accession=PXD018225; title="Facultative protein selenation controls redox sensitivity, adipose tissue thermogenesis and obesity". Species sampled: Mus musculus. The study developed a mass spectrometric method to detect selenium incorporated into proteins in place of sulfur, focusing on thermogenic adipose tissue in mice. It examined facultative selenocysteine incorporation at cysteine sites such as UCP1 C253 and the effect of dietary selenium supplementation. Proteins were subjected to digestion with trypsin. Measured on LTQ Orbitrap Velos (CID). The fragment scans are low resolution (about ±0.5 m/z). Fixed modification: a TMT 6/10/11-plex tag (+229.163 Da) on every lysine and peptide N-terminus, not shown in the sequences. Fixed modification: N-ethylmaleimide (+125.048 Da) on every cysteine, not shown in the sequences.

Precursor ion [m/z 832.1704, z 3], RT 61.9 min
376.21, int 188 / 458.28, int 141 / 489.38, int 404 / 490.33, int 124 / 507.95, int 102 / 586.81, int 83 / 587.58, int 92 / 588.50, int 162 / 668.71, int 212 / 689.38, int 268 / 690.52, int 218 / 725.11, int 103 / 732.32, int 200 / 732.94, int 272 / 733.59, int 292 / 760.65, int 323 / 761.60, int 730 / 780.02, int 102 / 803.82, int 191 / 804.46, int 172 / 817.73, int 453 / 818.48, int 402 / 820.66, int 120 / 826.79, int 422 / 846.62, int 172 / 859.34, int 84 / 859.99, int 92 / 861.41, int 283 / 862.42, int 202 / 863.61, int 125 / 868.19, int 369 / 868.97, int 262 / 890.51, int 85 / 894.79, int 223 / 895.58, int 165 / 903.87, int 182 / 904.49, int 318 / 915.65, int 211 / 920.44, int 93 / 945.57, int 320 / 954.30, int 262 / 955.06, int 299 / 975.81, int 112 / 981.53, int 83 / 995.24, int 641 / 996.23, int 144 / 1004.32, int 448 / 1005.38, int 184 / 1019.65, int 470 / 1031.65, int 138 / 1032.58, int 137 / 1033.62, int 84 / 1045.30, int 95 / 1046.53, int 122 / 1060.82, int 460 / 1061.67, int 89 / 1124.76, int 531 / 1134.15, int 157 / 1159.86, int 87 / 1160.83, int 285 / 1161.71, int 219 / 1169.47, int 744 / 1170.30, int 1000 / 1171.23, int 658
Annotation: y1 at 376.21, y2 at 489.38, y2 iso1 at 490.33, b7++ at 586.81, y3 at 588.50, b8++ at 668.71, y4 at 689.38, y5 at 760.65, b11++ at 817.73, y6 at 861.41, y6 iso1 at 862.42, b12++ at 868.19, b13++ at 903.87, b14++ at 954.30, y8 at 1031.65, y9 at 1159.86
First choice: EQGLKGTYQGLTATVLK
How sure: very strong, 99%
Mods: only the fixed ones; Formula: C104[13C]12H195N24[15N]3O32; Calculated monoisotopic mass: 2493.4775 Da; Intensity explained: 23%; Bond coverage: 9 of 16; Organism: Mus musculus